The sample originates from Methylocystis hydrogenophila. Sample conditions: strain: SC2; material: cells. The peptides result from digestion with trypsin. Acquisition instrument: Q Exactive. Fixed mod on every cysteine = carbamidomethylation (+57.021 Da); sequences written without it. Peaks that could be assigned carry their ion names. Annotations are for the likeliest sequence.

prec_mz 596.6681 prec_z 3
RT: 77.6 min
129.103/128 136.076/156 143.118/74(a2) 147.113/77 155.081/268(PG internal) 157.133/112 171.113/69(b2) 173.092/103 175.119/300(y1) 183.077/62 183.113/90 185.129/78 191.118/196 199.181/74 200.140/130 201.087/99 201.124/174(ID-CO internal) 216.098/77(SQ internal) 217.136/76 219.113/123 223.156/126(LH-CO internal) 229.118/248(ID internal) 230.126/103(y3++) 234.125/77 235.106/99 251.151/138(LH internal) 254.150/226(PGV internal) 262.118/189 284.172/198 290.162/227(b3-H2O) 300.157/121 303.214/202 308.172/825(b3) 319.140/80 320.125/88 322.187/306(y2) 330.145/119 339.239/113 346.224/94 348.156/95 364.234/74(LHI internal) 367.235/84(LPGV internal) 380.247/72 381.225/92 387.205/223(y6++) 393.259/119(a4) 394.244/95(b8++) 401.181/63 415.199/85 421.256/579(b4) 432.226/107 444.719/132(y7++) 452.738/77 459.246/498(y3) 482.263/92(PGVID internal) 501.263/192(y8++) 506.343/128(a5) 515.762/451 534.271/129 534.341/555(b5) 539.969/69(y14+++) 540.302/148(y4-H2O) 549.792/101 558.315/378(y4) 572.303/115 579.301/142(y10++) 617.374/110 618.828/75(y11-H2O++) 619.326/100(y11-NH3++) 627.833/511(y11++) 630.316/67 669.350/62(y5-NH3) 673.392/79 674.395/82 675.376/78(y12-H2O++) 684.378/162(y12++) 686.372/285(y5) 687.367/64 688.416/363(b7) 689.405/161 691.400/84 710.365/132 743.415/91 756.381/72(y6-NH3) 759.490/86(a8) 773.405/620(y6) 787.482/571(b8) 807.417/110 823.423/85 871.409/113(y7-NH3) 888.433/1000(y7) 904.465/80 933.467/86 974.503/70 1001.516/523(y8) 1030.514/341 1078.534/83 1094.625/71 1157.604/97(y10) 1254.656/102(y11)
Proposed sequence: GLHILPGVIDSQVHFR [99%]
Bonds covered: 14 of 15 | Observed mass: 1786.982 Da | Residues the ladder does not order: G1-L2